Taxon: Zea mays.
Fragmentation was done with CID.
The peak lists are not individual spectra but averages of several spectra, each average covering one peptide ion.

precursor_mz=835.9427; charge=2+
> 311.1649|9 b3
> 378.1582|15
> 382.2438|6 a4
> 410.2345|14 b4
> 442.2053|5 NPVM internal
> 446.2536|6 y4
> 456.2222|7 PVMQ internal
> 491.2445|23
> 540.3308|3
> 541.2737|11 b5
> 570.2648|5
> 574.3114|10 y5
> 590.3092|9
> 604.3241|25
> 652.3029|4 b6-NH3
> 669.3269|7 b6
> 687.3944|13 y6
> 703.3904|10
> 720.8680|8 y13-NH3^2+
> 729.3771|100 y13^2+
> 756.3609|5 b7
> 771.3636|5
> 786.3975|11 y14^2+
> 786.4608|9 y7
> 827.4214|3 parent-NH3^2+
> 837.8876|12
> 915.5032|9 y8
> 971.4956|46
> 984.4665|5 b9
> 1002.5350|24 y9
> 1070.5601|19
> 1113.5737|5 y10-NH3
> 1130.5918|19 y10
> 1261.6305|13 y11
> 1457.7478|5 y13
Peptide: VNPVMQSEVLQEVAK (confidence 99%)
Chemical formula: C72H123N19O24S; Calculated monoisotopic mass: 1669.8709 Da; Share of listed intensity explained: 65%; Cleavages seen: 11 of 14